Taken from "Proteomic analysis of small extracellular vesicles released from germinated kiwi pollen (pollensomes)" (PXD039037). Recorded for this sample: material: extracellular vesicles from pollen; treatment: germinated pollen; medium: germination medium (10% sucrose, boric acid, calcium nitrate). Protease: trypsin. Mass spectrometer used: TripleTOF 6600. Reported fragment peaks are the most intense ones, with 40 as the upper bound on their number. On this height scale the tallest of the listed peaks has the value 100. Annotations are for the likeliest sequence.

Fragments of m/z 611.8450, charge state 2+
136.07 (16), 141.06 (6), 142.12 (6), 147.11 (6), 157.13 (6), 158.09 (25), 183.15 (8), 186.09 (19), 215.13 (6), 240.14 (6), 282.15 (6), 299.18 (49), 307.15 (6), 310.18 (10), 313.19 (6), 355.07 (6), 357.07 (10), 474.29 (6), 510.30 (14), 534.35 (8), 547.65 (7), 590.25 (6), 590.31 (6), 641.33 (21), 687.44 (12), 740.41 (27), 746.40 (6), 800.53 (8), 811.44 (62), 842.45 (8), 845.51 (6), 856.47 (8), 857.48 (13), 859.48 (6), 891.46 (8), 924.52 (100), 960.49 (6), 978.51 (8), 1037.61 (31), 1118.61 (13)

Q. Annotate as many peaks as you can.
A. 147.11 -> y1 +K | 310.18 -> y2 +Y | 510.30 -> y4 +SI | 641.33 -> y5 +M | 740.41 -> y6 +V | 811.44 -> y7 +A | 924.52 -> y8 +L | 1037.61 -> y9 +I | 186.09 -> b2 +NA | 299.18 -> b3 +I | 158.09 -> a2 | 136.07 -> immonium Y

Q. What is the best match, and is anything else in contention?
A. NAILAVMSIYK (prob. 0.99)

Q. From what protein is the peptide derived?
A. Coatomer subunit beta (CEY00_Acc17588, A0A2R6QF39), residues 150 to 160 (other genes whose proteins hold it: 1).